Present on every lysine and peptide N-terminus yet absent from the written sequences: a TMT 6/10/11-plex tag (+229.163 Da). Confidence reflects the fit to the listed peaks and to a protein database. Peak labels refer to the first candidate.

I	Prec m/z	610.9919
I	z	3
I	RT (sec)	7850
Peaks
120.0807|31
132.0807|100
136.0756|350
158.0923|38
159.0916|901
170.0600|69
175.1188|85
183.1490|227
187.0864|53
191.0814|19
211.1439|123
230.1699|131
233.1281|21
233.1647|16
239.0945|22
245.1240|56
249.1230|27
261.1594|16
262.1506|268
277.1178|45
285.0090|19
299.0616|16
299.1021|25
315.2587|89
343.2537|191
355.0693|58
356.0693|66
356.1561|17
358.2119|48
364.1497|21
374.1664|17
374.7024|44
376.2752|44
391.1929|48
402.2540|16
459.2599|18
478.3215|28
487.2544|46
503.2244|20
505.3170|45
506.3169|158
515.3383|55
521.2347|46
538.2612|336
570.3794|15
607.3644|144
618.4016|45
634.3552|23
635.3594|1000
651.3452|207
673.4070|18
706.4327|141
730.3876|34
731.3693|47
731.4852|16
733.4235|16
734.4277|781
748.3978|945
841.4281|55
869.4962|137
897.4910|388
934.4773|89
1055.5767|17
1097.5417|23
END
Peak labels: 175.1188 (y1+ +R), 262.1506 (y2+ +S), 391.1929 (y3+ +E), 538.2612 (y4+ +F), 651.3452 (y5+ +I), 748.3978 (y6+ +P), 374.7024 (y6++), 934.4773 (y7+ +W), 1097.5417 (y8+ +Y), 343.2537 (b1+ +I), 506.3169 (b2+ +Y), 635.3594 (b3+ +E), 734.4277 (b4+ +V), 897.4910 (b5+ +Y), 158.0923 (y1-NH3+), 245.1240 (y2-NH3+), 374.1664 (y3-NH3+), 521.2347 (y4-NH3+), 730.3876 (y6-H2O+), 731.3693 (y6-NH3+), 315.2587 (a1+), 478.3215 (a2+), 607.3644 (a3+), 706.4327 (a4+), 869.4962 (a5+), 183.1490 (internal PI-CO), 211.1439 (internal PI), 233.1647 (internal IF-CO), 249.1230 (internal FE-CO), 261.1594 (internal IF), 277.1178 (internal FE), 358.2119 (internal PIF), 364.1497 (internal FES), 487.2544 (internal PIFE), 120.0807 (Imm-F), 136.0756 (Imm-Y), 159.0916 (Imm-W), 230.1699 (intact tag)
Leading candidate: IYEVYWPIFESR (99%)
Elemental formula: C87[13C]4H128N17[15N]O22
Calculated monoisotopic mass: 1829.9555 Da
Bond coverage: 11 of 11
Protein match: Crossveinless d (cv-d, Q9VF24)
Residues: 536-547

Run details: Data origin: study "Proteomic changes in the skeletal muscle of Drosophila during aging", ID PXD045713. Sample source (organism): Drosophila melanogaster. Recorded for this sample: run type: fraction series; strain: w1118; material: thorax (skeletal muscle), male; mixed conditions: age 1 week and 8 weeks; fraction: 8. Digested with trypsin. The instrument in this experiment was Orbitrap Fusion; ions were fragmented by HCD.